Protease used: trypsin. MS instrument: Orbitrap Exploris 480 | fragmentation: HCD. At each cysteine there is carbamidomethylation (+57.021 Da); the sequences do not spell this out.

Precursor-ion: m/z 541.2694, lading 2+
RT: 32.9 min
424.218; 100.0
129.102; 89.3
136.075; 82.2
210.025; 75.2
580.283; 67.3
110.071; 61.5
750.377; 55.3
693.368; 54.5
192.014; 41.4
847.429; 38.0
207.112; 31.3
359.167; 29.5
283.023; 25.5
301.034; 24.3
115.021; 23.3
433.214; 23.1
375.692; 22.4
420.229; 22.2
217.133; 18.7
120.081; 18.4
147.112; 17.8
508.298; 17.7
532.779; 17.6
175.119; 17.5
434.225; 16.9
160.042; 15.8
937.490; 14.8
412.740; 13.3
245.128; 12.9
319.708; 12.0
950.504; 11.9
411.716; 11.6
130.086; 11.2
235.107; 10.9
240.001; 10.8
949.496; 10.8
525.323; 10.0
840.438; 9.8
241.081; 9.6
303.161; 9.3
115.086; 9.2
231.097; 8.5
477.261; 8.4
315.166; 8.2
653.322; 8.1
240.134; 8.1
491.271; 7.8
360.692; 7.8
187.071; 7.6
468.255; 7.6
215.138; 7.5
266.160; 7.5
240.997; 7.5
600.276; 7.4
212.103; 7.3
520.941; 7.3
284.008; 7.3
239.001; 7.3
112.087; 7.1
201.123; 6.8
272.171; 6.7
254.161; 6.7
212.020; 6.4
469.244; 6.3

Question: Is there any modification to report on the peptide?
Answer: None to report.

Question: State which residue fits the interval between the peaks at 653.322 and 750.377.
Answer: The residue matching the gap of 97.055 is proline (P), residue mass 97.053.

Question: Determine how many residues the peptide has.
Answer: 9 residues in total.

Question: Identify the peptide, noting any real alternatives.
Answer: YAPPNYQTK
Certainty: 0.95
Could also be: none

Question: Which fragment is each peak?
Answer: 129.10: y1-H2O, 130.09: y1-NH3, 136.08: immonium Y, 147.11: y1, 207.11: a2, 235.11: b2, 375.69: y6++, 424.22: y7++, 600.28: PPNYQ internal, 653.32: y5, 750.38: y6, 847.43: y7

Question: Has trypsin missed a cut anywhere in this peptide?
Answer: None.

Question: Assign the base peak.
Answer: That peak, m/z 424.218, is y7++: the last 7 residues (PPNYQTK), charge 2+.

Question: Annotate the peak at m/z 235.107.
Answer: That's b2 at m/z 235.107, in other words the first 2 residues (YA), charge 1+.